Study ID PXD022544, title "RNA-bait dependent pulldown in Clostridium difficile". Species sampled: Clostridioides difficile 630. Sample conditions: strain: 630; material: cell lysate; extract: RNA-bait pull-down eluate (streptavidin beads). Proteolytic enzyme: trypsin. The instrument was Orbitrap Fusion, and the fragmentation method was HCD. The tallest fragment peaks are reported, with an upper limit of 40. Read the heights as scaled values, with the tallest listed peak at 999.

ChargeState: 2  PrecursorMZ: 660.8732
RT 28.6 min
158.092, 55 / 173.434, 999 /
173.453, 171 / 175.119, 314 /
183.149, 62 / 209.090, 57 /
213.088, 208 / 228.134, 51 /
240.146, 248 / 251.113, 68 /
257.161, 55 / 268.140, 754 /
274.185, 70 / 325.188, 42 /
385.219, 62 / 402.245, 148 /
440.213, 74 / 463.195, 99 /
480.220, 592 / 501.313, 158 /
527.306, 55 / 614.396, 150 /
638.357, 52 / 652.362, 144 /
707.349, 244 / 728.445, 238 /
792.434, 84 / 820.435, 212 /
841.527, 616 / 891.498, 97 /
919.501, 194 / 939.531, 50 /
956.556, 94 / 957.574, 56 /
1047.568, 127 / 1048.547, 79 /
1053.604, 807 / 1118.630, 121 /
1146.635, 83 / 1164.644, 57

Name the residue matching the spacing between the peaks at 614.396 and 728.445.
Spacing 114.049 -> asparagine (N), residue mass 114.043.

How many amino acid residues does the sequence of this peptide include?
The peptide has 11 residues.

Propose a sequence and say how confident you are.
  [Gln->pyro-Glu]-QRPDLNIVQVR [99%]

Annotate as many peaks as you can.
158.092,y1-NH3
175.119,y1
213.088,internal PD
228.134,internal LN
240.146,a2
251.113,b2-NH3
257.161,y2-NH3
268.140,b2
274.185,y2
385.219,y3-NH3
402.245,y3
440.213,internal PDLN
463.195,b4-NH3
480.220,b4
501.313,y4
527.306,y9++
614.396,y5
652.362,p-NH3++
707.349,b6
728.445,y6
792.434,a7
820.435,b7
841.527,y7
919.501,b8
939.531,y8-NH3
956.556,y8
1047.568,b9
1053.604,y9
1118.630,a10
1146.635,b10